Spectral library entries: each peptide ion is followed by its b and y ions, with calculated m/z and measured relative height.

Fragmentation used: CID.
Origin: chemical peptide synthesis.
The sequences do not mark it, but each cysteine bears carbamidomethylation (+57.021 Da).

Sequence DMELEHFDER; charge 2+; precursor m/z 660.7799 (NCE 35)
[247.0747, 10][b(2)] [304.1616, 100][y(2)] [352.1616, 6][y(5) 2+] [376.1173, 20][b(3)] [378.1551, 1][b(6) 2+] [416.6828, 7][y(6) 2+]
[419.1885, 8][y(3)] [451.6893, 2][b(7) 2+] [473.2249, 18][y(7) 2+] [489.2014, 7][b(4)] [509.2028, 1][b(8) 2+] [537.7462, 12][y(8) 2+]
[566.2569, 22][y(4)] [573.7241, 4][b(9) 2+] [603.2664, 63][y(9) 2+] [618.2440, 11][b(5)] [703.3158, 59][y(5)] [755.3029, 15][b(6)]
[832.3584, 43][y(6)] [902.3713, 15][b(7)] [945.4424, 24][y(7)] [1017.3982, 95][b(8)] [1074.4851, 9][y(8)] [1146.4408, 6][b(9)]

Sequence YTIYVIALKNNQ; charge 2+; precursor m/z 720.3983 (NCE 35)
[261.1194, 3][y(2)] [265.1183, 3][b(2)] [375.1623, 10][y(3)] [378.2024, 6][b(3)] [400.7349, 1][y(7) 2+] [503.2572, 100][y(4)]
[531.8007, 4][y(9) 2+] [533.3208, 3][b(9) 2+] [541.2657, 8][b(4)] [588.3428, 6][y(10) 2+] [590.3422, 11][b(10) 2+] [616.3413, 72][y(5)]
[638.8666, 14][y(11) 2+] [640.3341, 39][b(5)] [647.3637, 18][b(11) 2+] [687.3784, 71][y(6)] [753.4182, 27][b(6)] [800.4625, 68][y(7)]
[824.4553, 38][b(7)] [899.5309, 26][y(8)] [937.5393, 47][b(8)] [1062.5942, 12][y(9)] [1065.6343, 22][b(9)] [1175.6783, 4][y(10)]
[1179.6772, 21][b(10)] [1276.7260, 2][y(11)] [1293.7201, 22][b(11)]

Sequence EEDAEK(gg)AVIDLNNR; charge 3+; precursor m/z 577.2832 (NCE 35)
[175.1190, 1][y(1)] [259.0925, 4][b(2)] [289.1619, 3][y(2)] [316.1616, 4][y(5) 2+] [372.7036, 42][y(6) 2+] [374.1194, 4][b(3)]
[403.2048, 36][y(3)] [408.6721, 2][b(6) 2+] [422.2378, 6][y(7) 2+] [444.1907, 2][b(7) 2+] [445.1565, 2][b(4)] [457.7563, 2][y(8) 2+]
[493.7249, 16][b(8) 2+] [516.2889, 33][y(4)] [550.2669, 24][b(9) 2+] [607.7804, 8][b(10) 2+] [631.3158, 89][y(5)] [643.3466, 7][y(10) 2+]
[664.3224, 6][b(11) 2+] [678.8651, 6][y(11) 2+] [721.3439, 1][b(12) 2+] [736.3786, 11][y(12) 2+] [744.3999, 100][y(6)] [778.3654, 1][b(13) 2+]
[800.8999, 2][y(13) 2+] [816.3370, 2][b(6)] [843.4683, 8][y(7)] [887.3741, 8][b(7)] [986.4425, 7][b(8)]

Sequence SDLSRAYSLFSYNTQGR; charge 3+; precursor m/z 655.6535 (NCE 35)
[232.1404, 12][y(2)] [288.1484, 1][y(5) 2+] [316.1503, 1][b(3)] [360.1990, 24][y(3)] [369.6801, 7][y(6) 2+] [397.1956, 2][b(7) 2+]
[413.1961, 13][y(7) 2+] [440.7116, 5][b(8) 2+] [461.2467, 42][y(4)] [486.7303, 26][y(8) 2+] [497.2536, 39][b(9) 2+] [543.2723, 8][y(9) 2+]
[559.2834, 9][b(5)] [570.7878, 83][b(10) 2+] [575.2896, 82][y(5)] [586.7884, 11][y(10) 2+] [614.3038, 32][b(11) 2+] [630.3206, 6][b(6)]
[668.3200, 3][y(11) 2+] [695.8355, 32][b(12) 2+] [703.8386, 2][y(12) 2+] [738.3529, 60][y(6)] [752.8570, 49][b(13) 2+] [781.8892, 3][y(13) 2+]
[793.3839, 18][b(7)] [803.3808, 37][b(14) 2+] [825.3849, 100][y(7)] [867.4101, 44][b(15) 2+] [880.4159, 17][b(8)] [881.9472, 12][y(15) 2+]
[895.9208, 11][b(16) 2+] [972.4534, 29][y(8)] [993.5000, 49][b(9)] [1085.5375, 1][y(9)] [1140.5684, 22][b(10)] [1172.5695, 2][y(10)]
[1227.6005, 13][b(11)] [1390.6637, 2][b(12)]

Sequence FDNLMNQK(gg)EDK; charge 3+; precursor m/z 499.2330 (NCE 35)
[262.1397, 18][y(2)] [263.1026, 24][b(2)] [377.1456, 12][b(3)] [381.1931, 6][y(5) 2+] [391.1823, 18][y(3)] [438.2145, 35][y(6) 2+]
[490.2296, 47][b(4)] [560.2768, 29][y(8) 2+] [617.7797, 100][b(9) 2+] [621.2701, 18][b(5)] [633.3203, 35][y(4)] [675.2932, 41][b(10) 2+]
[735.3130, 6][b(6)] [761.3788, 6][y(5)] [875.4218, 12][y(6)]

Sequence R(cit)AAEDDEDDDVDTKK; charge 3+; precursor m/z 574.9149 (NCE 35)
[188.6314, 4][y(3) 2+] [215.1082, 3][b(4) 2+] [229.1295, 9][b(2)] [246.1448, 2][y(4) 2+] [272.6217, 4][b(5) 2+] [275.2078, 2][y(2)]
[295.6790, 11][y(5) 2+] [300.1666, 8][b(3)] [330.1352, 2][b(6) 2+] [353.1925, 18][y(6) 2+] [376.2554, 13][y(3)] [394.6565, 3][b(7) 2+]
[410.7060, 27][y(7) 2+] [429.2092, 17][b(4)] [452.1700, 3][b(8) 2+] [468.2195, 26][y(8) 2+] [491.2824, 22][y(4)] [509.6834, 13][b(9) 2+]
[532.7407, 27][y(9) 2+] [544.2361, 53][b(5)] [567.1969, 80][b(10) 2+] [590.3508, 34][y(5)] [616.7311, 4][b(11) 2+] [647.7677, 48][y(11) 2+]
[659.2631, 6][b(6)] [705.3777, 12][y(6)] [712.2890, 38][y(12) 2+] [724.7684, 7][b(13) 2+] [747.8076, 100][y(13) 2+] [783.3261, 65][y(14) 2+]
[788.3057, 5][b(7)] [820.4047, 4][y(7)] [903.3326, 2][b(8)] [935.4316, 6][y(8)] [1018.3596, 3][b(9)]

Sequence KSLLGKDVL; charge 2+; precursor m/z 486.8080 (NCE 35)
[216.1343, 7][b(2)] [231.1703, 10][y(2)] [314.2130, 3][b(6) 2+] [329.2183, 8][b(3)] [346.1973, 2][y(3)] [371.7265, 17][b(7) 2+]
[379.2445, 1][y(7) 2+] [421.2607, 100][b(8) 2+] [442.3024, 43][b(4)] [474.2922, 3][y(4)] [499.3239, 10][b(5)] [531.3137, 42][y(5)]
[627.4188, 30][b(6)] [644.3978, 26][y(6)] [742.4457, 18][b(7)] [757.4818, 26][y(7)] [841.5142, 16][b(8)] [844.5139, 73][y(8)]

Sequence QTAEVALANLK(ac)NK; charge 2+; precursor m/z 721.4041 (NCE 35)
[230.1135, 3][b(2)] [261.1557, 11][y(2)] [301.1506, 2][b(3)] [430.1932, 7][b(4)] [431.2613, 29][y(3)] [506.8111, 2][y(9) 2+]
[529.2617, 15][b(5)] [544.3453, 20][y(4)] [571.3324, 2][y(10) 2+] [600.2988, 14][b(6)] [606.8510, 1][y(11) 2+] [648.3513, 1][b(12) 2+]
[657.3748, 2][y(12) 2+] [658.3882, 82][y(5)] [713.3828, 25][b(7)] [729.4254, 88][y(6)] [784.4199, 28][b(8)] [842.5094, 65][y(7)]
[898.4629, 9][b(9)] [913.5466, 100][y(8)] [1011.5469, 15][b(10)] [1012.6149, 34][y(9)] [1141.6576, 11][y(10)] [1181.6525, 21][b(11)]
[1212.6947, 18][y(11)] [1295.6954, 11][b(12)]

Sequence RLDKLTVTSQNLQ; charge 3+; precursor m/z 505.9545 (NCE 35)
[147.0764, 7][y(1)] [260.1605, 7][y(2)] [364.2267, 2][b(6) 2+] [385.2194, 2][b(3)] [413.7609, 13][b(7) 2+] [464.2847, 8][b(8) 2+]
[571.8300, 18][b(10) 2+] [628.8515, 98][b(11) 2+] [685.3936, 100][b(12) 2+]

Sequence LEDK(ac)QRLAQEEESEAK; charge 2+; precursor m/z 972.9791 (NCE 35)
[347.1925, 2][y(3)] [434.2245, 14][y(4)] [498.7773, 2][b(8) 2+] [510.7276, 4][y(9) 2+] [528.2664, 1][b(4)] [563.2672, 12][y(5)]
[627.3279, 4][b(10) 2+] [656.3250, 12][b(5)] [692.3098, 19][y(6)] [756.3704, 7][b(12) 2+] [794.4023, 100][y(13) 2+] [799.8865, 5][b(13) 2+]
[812.4261, 23][b(6)] [821.3523, 12][y(7)] [851.9158, 51][y(14) 2+] [864.4078, 3][b(14) 2+] [899.9263, 5][b(15) 2+] [916.4371, 6][y(15) 2+]
[925.5101, 21][b(7)] [949.4109, 12][y(8)] [996.5472, 43][b(8)] [1020.4480, 11][y(9)] [1124.6058, 34][b(9)] [1133.5321, 15][y(10)]
[1253.6484, 35][b(10)] [1289.6332, 7][y(11)] [1382.6910, 27][b(11)] [1417.6918, 3][y(12)] [1511.7336, 47][b(12)] [1598.7656, 9][b(13)]
[1702.8242, 2][y(14)] [1727.8082, 43][b(14)] [1798.8453, 15][b(15)]